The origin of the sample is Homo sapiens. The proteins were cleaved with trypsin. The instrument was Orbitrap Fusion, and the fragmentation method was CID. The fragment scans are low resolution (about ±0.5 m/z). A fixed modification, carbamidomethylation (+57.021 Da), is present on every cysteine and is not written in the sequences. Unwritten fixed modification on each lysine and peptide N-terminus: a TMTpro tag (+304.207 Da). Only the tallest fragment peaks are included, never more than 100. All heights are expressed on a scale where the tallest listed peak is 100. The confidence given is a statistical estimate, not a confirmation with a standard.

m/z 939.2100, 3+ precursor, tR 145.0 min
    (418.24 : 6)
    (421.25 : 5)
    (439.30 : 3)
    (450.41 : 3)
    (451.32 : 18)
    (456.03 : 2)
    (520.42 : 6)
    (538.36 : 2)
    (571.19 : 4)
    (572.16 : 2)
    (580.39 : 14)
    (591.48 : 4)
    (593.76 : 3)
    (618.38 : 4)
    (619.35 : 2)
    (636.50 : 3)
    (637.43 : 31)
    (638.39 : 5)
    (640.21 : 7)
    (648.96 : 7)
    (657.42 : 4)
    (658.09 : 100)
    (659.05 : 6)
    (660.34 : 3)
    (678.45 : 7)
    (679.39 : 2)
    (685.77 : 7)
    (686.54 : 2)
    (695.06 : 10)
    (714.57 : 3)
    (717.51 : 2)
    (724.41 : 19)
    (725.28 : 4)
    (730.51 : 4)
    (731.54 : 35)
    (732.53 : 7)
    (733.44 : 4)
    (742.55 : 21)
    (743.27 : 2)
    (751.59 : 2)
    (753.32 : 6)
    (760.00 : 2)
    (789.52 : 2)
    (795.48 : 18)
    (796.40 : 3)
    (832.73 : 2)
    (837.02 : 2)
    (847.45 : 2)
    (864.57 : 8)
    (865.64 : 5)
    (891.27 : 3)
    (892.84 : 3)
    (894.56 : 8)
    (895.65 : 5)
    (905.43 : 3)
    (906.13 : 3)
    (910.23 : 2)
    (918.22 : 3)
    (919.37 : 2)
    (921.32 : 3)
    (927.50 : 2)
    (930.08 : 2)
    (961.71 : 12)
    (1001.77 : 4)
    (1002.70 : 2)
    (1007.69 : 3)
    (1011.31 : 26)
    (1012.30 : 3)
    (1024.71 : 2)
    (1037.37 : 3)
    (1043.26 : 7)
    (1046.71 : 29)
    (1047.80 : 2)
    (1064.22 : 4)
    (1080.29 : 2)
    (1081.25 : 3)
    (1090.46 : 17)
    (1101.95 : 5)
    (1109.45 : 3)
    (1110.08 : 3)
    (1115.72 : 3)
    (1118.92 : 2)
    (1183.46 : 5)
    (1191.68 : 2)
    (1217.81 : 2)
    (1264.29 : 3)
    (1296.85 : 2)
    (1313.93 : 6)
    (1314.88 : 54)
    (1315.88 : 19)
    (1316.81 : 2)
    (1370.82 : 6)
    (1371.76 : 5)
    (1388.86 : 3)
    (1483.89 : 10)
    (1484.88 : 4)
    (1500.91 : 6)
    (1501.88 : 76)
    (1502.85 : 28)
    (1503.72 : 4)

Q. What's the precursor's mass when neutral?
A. Result 2814.608 Da; calc: (m/z − 1.00728) × 3.

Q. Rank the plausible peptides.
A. ISLLPNDEDSLPPLLVASGEK (very high, 99%)

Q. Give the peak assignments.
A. 451.32: y1; 580.39: y2; 637.43: y3; 724.41: y4; 795.48: y5; 894.56: y6; 1007.69: y7; 1217.81: y9; 1314.88: y10; 658.09: y10++; 418.24: b1; 618.38: b3; 731.54: b4; 695.06: b10++; 1501.88: b11; 961.71: b15++; 1011.31: b16++; 1046.71: b17++; 1090.46: b18++; 1483.89: b11-H2O; 742.55: b11-H2O++; 638.39: y3 isotope; 725.28: y4 isotope; 732.53: b4 isotope; 796.40: y5 isotope; 895.65: y6 isotope; 1315.88: y10 isotope; 1484.88: b11-H2O isotope; 1502.85: b11 isotope

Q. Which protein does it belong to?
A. Zinc finger FYVE domain-containing protein 16 (ZFYVE16, Q7Z3T8), residues 1012 to 1032.

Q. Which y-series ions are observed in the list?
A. y1, y2, y3, y4, y5, y6, y7, y9 and y10.